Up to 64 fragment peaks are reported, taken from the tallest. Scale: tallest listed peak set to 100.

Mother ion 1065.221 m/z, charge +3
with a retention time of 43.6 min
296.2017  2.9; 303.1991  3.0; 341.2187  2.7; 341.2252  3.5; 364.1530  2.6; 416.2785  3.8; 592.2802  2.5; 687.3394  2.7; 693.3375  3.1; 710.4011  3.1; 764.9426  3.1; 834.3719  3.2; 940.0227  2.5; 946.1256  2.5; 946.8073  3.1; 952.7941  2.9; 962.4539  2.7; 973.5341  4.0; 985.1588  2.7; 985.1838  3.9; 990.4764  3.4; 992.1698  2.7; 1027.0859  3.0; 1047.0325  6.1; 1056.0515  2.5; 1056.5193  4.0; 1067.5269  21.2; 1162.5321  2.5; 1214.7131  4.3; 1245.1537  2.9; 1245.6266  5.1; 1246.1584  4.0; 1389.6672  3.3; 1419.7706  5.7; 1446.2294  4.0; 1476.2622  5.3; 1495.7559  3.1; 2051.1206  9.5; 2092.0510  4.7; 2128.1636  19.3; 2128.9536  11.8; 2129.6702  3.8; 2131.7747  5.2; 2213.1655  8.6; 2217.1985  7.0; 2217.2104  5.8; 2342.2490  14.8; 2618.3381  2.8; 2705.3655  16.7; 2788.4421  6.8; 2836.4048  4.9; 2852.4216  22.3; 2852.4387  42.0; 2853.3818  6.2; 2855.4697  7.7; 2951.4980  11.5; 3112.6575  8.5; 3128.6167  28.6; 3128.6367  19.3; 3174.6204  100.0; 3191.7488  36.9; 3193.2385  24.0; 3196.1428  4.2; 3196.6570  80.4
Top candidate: QLVFSEM(+15.99)GAYATHNVSNIKLENNSIIVGK via the M+1 peak
Confidence: 80%
Other contenders: Q(+0.98)LVFSEM(+15.99)GAYATHNVSNIKLENNSIIVGK, 5%
The extra dalton could be deamidation or an isotope peak.
Protein match: Uncharacterized protein (D1632_15940, A0A3M7LA08); Location: 50-78; Neutral mass: 3192.641 Da (M+1 peak)
Fragment ions, taking the likeliest candidate:
303.1991 y3
341.2187 b3
687.3394 b6-NH3
764.9426 y14 2+
834.3719 b7-NH3
940.0227 y17 2+
973.5341 y9
1214.7131 y11
1245.1537 y23 2+
1476.2622 y27 2+
2051.1206 y19
2342.2490 y22
2618.3381 y24
2705.3655 y25
2788.4421 y26-CH4SO
2852.4216 y26
2951.4980 y27

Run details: The analysed material came from Chryseobacterium nematophagum. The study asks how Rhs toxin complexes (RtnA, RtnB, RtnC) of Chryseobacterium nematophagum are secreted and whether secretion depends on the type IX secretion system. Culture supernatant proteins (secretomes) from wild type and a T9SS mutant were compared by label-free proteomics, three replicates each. Sample details: material: culture supernatant (secreted proteins); genotype: wild type; time: overnight culture; extract: TCA precipitation. Digestion: trypsin. Acquisition instrument: timsTOF HT.